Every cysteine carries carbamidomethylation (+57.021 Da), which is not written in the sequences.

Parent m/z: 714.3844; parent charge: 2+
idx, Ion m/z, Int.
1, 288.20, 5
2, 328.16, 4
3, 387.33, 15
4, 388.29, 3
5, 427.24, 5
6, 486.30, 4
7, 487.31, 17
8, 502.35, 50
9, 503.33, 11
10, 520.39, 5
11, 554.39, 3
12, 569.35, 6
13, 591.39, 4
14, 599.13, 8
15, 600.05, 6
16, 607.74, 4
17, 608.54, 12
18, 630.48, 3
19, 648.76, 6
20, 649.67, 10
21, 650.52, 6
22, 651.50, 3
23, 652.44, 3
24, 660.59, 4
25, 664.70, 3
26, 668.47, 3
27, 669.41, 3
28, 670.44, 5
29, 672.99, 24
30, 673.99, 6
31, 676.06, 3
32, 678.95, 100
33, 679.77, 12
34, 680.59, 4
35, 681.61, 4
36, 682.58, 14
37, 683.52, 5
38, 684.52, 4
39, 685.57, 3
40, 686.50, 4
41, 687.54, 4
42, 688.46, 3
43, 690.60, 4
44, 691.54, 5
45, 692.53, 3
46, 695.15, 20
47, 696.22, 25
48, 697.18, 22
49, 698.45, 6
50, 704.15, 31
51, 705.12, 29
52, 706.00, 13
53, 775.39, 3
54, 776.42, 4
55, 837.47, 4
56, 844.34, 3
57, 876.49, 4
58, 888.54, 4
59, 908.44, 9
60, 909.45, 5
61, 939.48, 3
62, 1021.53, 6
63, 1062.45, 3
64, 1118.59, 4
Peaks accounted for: 837.47 is y7+, 908.44 is y8+, 1021.53 is y9+, 608.54 is y11++, 520.39 is b5+, 591.39 is b6+, 876.49 is b9+, 1118.59 is b11+, 502.35 is b5-H2O+, 503.33 is b5-H2O+ M+1, 909.45 is y8+ M+1
Peptide matches:
#1 VIGHLANGNLEYK [0.99]
Modified residues: none; Molecular formula: C64H102N18O19; Precursor error: -1.8 ppm; Intensity explained: 18%; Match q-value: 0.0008

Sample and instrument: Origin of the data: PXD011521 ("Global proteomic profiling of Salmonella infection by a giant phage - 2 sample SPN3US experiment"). For digestion, trypsin was used. Acquired on LTQ Orbitrap Velos. The fragment scans are low resolution (about ±0.5 m/z).